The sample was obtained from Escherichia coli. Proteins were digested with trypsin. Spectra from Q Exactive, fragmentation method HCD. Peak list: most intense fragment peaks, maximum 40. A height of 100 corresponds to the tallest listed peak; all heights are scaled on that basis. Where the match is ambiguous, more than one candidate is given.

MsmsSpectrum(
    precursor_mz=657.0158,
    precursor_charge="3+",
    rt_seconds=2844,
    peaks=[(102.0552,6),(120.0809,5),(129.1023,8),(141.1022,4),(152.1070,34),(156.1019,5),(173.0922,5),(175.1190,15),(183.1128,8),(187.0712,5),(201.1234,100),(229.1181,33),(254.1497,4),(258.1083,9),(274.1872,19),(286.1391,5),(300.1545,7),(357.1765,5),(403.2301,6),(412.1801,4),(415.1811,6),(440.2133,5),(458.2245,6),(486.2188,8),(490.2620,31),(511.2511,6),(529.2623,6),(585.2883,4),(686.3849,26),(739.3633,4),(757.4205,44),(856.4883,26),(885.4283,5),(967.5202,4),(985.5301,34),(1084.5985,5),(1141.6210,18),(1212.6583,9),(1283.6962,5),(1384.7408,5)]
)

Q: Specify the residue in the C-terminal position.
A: Arginine (R).

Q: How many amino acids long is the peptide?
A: It has 19 residues.

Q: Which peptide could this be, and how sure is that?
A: DIADAVTAAGVEVAK(cr)SEVR [very strong, 99%]

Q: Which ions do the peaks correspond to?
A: imm(E) 102.0552 | TA internal 173.0922 | y_1 175.1190 | AD internal 187.0712 | a_2 201.1234 | b_2 229.1181 | ADA internal 258.1083 | y_2 274.1872 | DAV internal 286.1391 | b_3 300.1545 | ADAV internal 357.1765 | y_3 403.2301 | b_4 415.1811 | a_5 458.2245 | b_5 486.2188 | y_4 490.2620 | b_6 585.2883 | y_5 686.3849 | b_8-H2O 739.3633 | y_6 757.4205 | y_7 856.4883 | b_10 885.4283 | y_8-H2O 967.5202 | y_8 985.5301 | y_9 1084.5985 | y_10 1141.6210 | y_11 1212.6583 | y_12 1283.6962 | y_13 1384.7408

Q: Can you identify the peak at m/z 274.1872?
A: What appears at m/z 274.1872 is y_2, namely the last 2 residues (VR), charge 1+.

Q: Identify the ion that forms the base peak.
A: m/z 201.1234 is identified as a_2, representing the first 2 residues (DI), charge 1+, minus CO.